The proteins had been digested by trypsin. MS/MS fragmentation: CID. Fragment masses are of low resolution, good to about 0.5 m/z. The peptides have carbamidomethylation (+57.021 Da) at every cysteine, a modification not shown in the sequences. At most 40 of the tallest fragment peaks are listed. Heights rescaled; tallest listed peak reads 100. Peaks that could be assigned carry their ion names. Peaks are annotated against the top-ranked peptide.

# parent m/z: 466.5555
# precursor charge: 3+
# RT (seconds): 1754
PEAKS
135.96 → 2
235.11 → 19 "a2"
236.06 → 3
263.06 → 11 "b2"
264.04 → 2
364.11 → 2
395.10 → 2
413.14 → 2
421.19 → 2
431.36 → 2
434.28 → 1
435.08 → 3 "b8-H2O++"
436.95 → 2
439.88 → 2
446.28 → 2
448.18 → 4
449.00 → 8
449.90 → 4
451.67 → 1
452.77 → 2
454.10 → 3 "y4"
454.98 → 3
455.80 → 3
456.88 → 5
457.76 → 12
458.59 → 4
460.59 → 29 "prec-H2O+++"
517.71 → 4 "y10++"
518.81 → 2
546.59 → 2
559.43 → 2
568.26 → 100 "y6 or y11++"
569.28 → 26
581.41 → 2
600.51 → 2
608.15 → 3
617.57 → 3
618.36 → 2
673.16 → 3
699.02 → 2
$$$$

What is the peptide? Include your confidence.
1. YVTGDYMGGHAVK (99%)

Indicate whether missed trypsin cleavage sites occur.
No missed sites.